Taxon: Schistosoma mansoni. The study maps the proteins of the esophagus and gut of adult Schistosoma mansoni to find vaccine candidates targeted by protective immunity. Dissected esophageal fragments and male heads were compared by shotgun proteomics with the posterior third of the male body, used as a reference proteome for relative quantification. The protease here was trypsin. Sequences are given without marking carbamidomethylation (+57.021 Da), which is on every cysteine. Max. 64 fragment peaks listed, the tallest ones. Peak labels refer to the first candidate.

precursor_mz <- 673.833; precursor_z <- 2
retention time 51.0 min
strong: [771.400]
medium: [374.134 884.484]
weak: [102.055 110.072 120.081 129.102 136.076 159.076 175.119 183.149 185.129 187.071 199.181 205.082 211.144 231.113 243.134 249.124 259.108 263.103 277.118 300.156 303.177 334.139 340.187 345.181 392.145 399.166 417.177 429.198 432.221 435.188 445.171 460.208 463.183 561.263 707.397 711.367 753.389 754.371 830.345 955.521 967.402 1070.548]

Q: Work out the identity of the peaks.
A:
175.119 y1+
303.177 y2+
432.221 y3+
561.263 y4+
771.400 y6+
884.484 y7+
955.521 y8+
1070.548 y9+
277.118 b2+
392.145 b3+
463.183 b4+
753.389 y6-H2O+
754.371 y6-NH3+
259.108 b2-H2O+
374.134 b3-H2O+
445.171 b4-H2O+
102.055 a1+
249.124 a2+
435.188 a4+
159.076 int(DA-CO)
183.149 int(LP-CO)
185.129 int(AL)
187.071 int(DA)
211.144 int(LP)
243.134 int(IE)
263.103 int(FD)
300.156 int(DAL)
334.139 int(FDA)
340.187 int(PIE)
120.081 immonium F

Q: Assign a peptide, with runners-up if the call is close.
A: EFDALPIEEQR
Reliability: 99%